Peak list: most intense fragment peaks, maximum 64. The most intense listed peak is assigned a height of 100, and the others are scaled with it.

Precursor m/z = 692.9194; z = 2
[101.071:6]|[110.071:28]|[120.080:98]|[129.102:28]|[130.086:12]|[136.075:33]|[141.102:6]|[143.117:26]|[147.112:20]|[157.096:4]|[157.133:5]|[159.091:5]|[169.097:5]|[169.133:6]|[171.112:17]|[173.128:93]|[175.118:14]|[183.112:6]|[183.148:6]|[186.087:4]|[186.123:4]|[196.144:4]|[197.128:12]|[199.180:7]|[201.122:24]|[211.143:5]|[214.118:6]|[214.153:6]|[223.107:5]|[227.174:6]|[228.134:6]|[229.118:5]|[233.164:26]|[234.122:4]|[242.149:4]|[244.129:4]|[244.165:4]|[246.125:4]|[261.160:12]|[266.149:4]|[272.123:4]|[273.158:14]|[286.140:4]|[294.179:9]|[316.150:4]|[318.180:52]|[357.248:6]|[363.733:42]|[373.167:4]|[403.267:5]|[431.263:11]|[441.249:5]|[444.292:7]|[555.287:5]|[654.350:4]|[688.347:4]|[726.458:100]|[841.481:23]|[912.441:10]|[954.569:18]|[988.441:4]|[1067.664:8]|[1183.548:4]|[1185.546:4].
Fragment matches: 120.08 imm(F); 129.10 int GV-CO; 143.12 a(2); 157.10 int GV; 171.11 b(2); 175.12 y(1); 199.18 int II-CO; 201.12 int ID-CO; 227.17 int II; 229.12 int ID; 233.16 int IF-CO; 261.16 int IF; 318.18 b(3); 363.73 y(6)^2; 403.27 a(4); 431.26 b(4); 444.29 y(4); 726.46 y(6); 841.48 y(7); 954.57 y(8)
ID: GIFIIDPK[Carbamidomethyl]GVLR
Confidence in the match: 70%
Precursor neutral mass: 1383.824 Da

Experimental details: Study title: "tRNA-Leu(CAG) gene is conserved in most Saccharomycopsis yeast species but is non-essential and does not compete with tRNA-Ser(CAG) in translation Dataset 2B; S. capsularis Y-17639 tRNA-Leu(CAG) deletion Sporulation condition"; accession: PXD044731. This sample is of Saccharomycopsis capsularis origin. Experimental condition: strain: NRRL Y-17639; genotype: tRNA-Leu(CAG) deletion; material: cells; treatment: sporulation condition; medium: YM agar; time: 24 days at 25 °C. The peptides come from proteins digested with trypsin. Instrument and fragmentation method: Q Exactive, HCD.